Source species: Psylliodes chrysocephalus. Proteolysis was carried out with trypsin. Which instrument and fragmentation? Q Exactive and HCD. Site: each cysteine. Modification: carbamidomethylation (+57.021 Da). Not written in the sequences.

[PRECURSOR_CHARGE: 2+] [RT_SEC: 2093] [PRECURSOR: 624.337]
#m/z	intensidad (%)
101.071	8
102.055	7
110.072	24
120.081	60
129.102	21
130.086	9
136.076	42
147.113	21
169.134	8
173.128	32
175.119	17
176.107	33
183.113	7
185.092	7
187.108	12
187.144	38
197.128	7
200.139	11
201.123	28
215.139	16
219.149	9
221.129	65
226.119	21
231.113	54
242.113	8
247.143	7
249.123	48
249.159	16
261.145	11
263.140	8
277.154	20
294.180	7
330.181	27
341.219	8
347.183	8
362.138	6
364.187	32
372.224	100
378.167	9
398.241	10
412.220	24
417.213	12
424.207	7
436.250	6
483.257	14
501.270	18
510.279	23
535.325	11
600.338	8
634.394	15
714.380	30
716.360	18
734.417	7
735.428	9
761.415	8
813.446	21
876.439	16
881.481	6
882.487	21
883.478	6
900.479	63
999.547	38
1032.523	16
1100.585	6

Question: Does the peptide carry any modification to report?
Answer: No, there is none to report.

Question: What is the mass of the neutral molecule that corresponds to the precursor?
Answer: It is 1246.659 Da, since (m/z − 1.00728) × 2 gives that value.

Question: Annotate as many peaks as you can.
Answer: y3 372.22, a2 221.13, y8 900.48, F immonium 120.08, b2-H2O 231.11, b2 249.12, y9 999.55, internal TV-CO 173.13, y6 714.38, internal TV 201.12, b3-H2O 330.18, y1-H2O 129.10, internal PQ 226.12, y7 813.45, y1 147.11, y4 501.27, b8 876.44, y4-H2O 483.26, internal VS 187.11, b4-H2O 417.21, y1-NH3 130.09, y5 600.34, Q immonium 101.07, E immonium 102.06, internal TV-H2O 183.11, y10 1100.59

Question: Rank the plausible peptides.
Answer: FTVSVNVEPQK (99%)

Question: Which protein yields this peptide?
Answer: Inter-alpha-trypsin inhibitor heavy chain H4-like (PSYICH_LOCUS13142, A0A9P0D8H6), residues 151 to 161.

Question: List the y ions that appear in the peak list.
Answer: y1, y3, y4, y5, y6, y7, y8, y9 and y10.

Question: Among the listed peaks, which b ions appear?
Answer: b2 and b8.

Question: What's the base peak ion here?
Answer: m/z 372.224 is identified as y3, representing the last 3 residues (PQK), charge 1+.